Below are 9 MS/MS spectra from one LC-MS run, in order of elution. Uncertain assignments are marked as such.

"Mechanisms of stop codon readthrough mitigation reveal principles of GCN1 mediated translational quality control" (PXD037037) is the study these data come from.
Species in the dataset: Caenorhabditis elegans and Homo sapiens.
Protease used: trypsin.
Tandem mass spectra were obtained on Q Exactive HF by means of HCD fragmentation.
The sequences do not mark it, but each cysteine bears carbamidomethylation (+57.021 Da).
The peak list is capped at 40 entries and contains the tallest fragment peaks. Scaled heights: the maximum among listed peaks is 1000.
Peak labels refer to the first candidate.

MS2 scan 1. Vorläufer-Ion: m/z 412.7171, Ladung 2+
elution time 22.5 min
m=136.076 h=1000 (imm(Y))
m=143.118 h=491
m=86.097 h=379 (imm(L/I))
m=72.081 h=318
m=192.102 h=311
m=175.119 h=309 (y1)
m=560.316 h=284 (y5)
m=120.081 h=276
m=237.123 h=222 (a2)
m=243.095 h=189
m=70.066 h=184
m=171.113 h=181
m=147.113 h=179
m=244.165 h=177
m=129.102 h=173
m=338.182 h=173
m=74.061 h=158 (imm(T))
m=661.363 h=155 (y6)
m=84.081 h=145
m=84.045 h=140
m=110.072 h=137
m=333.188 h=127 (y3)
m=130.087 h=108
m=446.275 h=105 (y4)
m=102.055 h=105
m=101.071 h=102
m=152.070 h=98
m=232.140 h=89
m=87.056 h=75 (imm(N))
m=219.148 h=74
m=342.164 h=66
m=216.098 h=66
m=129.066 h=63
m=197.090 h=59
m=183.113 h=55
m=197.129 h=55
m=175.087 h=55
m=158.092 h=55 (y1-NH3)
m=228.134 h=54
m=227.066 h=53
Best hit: YTNLASR (prob. 99%)

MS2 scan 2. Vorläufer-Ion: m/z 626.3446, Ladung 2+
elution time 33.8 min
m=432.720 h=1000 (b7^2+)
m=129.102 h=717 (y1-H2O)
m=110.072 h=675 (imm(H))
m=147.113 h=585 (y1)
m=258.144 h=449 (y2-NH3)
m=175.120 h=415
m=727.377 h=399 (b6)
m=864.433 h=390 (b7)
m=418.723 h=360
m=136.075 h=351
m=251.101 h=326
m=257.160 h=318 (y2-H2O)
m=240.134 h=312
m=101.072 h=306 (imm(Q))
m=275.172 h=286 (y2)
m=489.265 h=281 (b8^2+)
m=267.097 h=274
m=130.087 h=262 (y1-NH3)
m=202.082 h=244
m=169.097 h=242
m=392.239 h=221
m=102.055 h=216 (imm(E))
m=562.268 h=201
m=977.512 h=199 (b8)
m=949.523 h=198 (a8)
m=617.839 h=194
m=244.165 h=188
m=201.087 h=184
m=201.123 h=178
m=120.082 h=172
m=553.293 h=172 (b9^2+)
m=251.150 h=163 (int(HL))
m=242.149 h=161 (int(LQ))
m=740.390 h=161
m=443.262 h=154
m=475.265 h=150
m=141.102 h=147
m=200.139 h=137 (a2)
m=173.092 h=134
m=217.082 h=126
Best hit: NLRDVEHLQK (prob. 90%)

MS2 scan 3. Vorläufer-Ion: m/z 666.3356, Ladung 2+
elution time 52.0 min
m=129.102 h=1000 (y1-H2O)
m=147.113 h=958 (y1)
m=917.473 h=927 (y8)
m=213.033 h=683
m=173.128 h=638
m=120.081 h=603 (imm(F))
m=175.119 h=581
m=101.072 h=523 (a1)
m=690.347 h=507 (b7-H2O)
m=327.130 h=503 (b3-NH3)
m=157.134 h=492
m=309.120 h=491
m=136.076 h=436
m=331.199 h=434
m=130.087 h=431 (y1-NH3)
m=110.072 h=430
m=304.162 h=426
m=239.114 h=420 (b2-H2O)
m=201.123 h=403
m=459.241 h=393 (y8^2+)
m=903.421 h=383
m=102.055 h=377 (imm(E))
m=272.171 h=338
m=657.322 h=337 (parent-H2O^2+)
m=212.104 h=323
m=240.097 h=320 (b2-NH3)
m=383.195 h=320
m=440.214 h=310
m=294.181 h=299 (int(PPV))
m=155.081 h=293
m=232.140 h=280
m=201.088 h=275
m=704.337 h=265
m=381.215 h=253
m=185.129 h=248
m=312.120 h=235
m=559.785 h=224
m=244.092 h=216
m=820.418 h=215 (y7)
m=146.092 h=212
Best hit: QQSAPPVFESNK (prob. 90%)

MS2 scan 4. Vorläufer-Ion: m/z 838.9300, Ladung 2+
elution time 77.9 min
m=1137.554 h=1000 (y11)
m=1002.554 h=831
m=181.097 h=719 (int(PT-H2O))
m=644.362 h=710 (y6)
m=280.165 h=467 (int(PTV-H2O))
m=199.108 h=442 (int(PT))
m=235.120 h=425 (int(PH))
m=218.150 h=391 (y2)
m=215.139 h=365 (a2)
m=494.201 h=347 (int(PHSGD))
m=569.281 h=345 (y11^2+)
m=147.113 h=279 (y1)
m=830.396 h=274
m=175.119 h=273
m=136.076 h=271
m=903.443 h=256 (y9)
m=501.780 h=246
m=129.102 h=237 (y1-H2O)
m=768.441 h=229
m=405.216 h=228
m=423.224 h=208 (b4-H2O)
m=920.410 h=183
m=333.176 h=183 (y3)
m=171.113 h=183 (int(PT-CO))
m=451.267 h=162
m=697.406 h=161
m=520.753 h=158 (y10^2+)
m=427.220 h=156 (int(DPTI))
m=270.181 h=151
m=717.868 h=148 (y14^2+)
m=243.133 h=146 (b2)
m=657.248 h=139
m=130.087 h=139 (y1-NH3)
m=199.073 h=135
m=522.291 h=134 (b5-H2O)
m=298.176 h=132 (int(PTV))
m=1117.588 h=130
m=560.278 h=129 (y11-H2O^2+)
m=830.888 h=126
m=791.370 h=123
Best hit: ELPTVPHSGDPTIDAK (prob. 99%)
Probable co-eluting peptide: QSSEQDPHAFVYIR (2+, m/z 838.91): 175.119 is y1 | 451.267 is y3 | 697.406 is y5 | 768.441 is y6 | 1002.554 is y8

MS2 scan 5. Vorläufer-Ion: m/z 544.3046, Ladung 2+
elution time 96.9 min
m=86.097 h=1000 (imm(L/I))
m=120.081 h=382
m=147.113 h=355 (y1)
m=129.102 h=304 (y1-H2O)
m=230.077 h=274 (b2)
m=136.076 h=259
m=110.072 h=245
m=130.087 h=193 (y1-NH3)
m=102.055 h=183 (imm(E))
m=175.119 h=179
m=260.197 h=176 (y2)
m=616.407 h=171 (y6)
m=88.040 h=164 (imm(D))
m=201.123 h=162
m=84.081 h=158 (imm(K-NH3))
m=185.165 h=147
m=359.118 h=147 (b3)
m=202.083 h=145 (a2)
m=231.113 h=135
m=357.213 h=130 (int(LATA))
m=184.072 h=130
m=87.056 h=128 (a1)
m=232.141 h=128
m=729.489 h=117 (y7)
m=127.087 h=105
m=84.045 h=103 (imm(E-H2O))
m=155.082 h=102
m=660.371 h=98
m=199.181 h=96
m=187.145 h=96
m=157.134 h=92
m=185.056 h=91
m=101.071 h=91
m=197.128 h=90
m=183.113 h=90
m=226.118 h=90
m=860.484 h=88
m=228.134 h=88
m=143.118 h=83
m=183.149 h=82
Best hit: NDELATAILK (prob. 99%)

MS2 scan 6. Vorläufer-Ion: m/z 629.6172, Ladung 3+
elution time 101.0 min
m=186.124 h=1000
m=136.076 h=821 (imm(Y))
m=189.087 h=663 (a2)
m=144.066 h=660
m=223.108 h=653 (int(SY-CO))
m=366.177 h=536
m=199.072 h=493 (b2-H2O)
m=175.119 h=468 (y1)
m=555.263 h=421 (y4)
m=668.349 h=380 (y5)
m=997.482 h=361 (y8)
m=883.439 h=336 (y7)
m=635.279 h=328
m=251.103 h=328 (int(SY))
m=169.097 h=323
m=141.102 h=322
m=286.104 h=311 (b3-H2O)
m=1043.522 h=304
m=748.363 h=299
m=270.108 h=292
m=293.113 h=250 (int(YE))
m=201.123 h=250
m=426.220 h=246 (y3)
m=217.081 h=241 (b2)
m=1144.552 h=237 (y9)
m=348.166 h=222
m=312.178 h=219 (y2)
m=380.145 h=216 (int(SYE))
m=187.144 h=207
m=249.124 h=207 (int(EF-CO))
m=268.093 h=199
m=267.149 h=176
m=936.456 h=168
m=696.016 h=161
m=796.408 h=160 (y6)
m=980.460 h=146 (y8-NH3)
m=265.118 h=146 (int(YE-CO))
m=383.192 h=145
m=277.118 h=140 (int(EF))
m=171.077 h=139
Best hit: DTSYEFFNSQIENHR (prob. 99%)

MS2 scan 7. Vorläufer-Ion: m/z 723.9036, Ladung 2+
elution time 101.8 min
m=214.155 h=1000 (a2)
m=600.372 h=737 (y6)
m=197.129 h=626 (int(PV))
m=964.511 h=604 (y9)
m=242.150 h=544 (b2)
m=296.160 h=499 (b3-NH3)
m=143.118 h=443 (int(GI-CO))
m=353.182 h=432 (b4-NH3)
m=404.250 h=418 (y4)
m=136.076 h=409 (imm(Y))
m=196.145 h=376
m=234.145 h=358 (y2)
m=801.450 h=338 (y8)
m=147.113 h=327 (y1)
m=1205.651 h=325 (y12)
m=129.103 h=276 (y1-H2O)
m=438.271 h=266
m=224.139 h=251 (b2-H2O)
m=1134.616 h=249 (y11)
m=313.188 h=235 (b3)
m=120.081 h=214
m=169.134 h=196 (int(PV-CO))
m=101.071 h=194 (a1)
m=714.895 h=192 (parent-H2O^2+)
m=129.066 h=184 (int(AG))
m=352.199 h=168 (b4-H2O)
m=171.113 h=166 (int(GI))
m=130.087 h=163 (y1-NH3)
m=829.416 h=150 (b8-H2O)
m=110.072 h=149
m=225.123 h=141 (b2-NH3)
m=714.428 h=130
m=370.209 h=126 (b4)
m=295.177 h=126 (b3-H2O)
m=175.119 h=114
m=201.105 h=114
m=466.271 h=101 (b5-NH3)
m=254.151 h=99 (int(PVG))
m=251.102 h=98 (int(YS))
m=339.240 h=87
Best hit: QLAGIYSNPVGLSK (prob. 99%)

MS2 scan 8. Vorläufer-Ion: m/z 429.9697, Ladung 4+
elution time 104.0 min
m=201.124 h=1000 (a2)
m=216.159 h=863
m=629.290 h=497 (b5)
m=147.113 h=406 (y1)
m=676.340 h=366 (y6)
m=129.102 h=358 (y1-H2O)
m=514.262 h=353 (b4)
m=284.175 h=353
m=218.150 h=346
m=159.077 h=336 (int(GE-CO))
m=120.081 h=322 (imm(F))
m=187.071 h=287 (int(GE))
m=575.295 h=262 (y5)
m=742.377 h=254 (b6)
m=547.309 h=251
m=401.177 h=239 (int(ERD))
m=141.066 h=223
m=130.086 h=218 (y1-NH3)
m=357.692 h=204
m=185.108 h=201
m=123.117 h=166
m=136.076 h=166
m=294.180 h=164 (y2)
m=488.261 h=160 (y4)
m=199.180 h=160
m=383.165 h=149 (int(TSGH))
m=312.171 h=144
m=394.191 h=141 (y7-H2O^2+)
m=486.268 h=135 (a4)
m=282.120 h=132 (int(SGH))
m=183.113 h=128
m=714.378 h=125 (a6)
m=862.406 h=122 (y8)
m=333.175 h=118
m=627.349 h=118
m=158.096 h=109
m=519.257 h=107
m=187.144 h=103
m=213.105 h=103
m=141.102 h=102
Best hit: DLERDLIGETSGHFK (prob. 99%)

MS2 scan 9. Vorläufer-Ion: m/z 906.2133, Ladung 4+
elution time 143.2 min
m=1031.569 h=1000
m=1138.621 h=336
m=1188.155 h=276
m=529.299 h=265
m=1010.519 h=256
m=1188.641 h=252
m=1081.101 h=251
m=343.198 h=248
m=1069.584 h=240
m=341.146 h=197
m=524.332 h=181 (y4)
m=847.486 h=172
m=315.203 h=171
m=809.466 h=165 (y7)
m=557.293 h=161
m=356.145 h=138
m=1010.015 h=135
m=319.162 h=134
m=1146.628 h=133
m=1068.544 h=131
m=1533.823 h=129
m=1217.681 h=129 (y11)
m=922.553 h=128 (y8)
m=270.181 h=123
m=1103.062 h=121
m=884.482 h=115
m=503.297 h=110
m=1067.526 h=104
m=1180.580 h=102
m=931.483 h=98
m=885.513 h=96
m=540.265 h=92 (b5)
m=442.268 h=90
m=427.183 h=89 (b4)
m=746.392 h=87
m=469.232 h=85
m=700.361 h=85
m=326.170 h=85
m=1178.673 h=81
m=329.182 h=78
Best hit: APEELIEAIDSHLLDDECLAGIASHLGIDHLVR (prob. 60%)